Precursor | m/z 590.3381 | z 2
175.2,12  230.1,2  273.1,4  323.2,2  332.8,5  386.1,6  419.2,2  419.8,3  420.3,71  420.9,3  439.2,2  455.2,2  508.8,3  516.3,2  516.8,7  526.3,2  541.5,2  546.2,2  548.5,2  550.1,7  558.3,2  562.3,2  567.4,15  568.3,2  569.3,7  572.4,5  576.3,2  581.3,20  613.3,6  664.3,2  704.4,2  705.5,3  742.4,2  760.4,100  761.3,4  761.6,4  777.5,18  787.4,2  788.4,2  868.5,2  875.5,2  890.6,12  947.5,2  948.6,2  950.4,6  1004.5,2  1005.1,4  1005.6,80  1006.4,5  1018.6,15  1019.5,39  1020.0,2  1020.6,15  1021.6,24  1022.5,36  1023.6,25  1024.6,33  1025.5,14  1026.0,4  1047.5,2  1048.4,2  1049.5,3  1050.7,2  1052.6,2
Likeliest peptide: [+304.2071]-DFPILDR
How sure: 0.99
Close rivals: none
Monoisotopic mass: 1178.6620 Da
Intensity explained: 53%
Bond coverage: 5 of 6
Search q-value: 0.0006
From protein: cysteine desulfurase (KY5_1842c, A0A291Q4Z5)
Location: 16-22
Organism: Streptomyces formicae
Neutral mass: 1178.662 Da
Marked peaks:
175.2,12(y1)  230.1,2(?)  273.1,4(y2-NH3)  323.2,2(?)  332.8,5(?)  386.1,6(y3-NH3)  419.2,2(?)  419.8,3(?)  420.3,71(b1)  420.9,3(?)  439.2,2(?)  455.2,2(?)  508.8,3(?)  516.3,2(?)  516.8,7(?)  526.3,2(?)  541.5,2(?)  546.2,2(?)  548.5,2(?)  550.1,7(?)  558.3,2(?)  562.3,2(?)  567.4,15(b2)  568.3,2(b2 iso1)  569.3,7(?)  572.4,5(?)  576.3,2(?)  581.3,20(prec-H2O++)  613.3,6(y5)  664.3,2(?)  704.4,2(?)  705.5,3(?)  742.4,2(y6-H2O)  760.4,100(y6)  761.3,4(y6 iso1)  761.6,4(?)  777.5,18(b4)  787.4,2(?)  788.4,2(?)  868.5,2(?)  875.5,2(?)  890.6,12(b5)  947.5,2(?)  948.6,2(?)  950.4,6(?)  1004.5,2(?)  1005.1,4(?)  1005.6,80(b6)  1006.4,5(b6 iso1)  1018.6,15(?)  1019.5,39(?)  1020.0,2(?)  1020.6,15(?)  1021.6,24(?)  1022.5,36(?)  1023.6,25(?)  1024.6,33(?)  1025.5,14(?)  1026.0,4(?)  1047.5,2(?)  1048.4,2(?)  1049.5,3(?)  1050.7,2(?)  1052.6,2(?)

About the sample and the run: Species: Streptomyces formicae. Conditions of this sample: material: whole-cell biomass; medium: SFM agar; time: 5 days growth. For digestion, trypsin was used. Data were collected with CID fragmentation on Orbitrap Eclipse. Expect fragment mass errors of up to 0.5 m/z.